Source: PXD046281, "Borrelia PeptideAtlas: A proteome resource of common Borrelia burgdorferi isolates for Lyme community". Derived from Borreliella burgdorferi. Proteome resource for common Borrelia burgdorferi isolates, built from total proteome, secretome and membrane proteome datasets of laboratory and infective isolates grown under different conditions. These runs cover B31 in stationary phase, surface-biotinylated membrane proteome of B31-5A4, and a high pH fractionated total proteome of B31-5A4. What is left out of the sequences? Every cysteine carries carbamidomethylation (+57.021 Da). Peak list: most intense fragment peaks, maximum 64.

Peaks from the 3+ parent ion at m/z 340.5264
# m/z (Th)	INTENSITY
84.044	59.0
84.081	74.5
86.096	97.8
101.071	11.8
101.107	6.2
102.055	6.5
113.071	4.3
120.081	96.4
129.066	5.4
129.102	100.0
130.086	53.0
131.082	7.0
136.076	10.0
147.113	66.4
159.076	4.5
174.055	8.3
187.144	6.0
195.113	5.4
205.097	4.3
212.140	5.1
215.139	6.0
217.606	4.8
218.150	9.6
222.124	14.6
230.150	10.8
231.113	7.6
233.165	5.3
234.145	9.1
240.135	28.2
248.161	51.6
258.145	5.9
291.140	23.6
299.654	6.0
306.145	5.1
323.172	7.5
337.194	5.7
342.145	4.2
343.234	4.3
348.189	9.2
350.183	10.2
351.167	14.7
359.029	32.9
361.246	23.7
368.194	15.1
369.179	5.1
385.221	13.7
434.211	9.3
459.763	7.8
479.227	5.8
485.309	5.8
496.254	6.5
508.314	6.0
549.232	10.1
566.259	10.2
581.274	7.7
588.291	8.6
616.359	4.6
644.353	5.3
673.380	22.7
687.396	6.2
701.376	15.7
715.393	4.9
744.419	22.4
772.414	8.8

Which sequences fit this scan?
IKIDACATK [0.90]

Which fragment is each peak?
y1	147.113
y2	248.161
y4	479.227
b6	701.376
b7	772.414
y1-H2O	129.102
y1-NH3	130.086
y2-H2O	230.150
y4-H2O^2+	231.113
a6	673.380
a7	744.419
imm(K-NH3)	84.081
imm(L/I)	86.096
imm(K)	101.107

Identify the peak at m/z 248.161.
The peak at m/z 248.161 comes from y2, that is, the last 2 residues (TK), charge 1+.

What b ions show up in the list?
b6 and b7.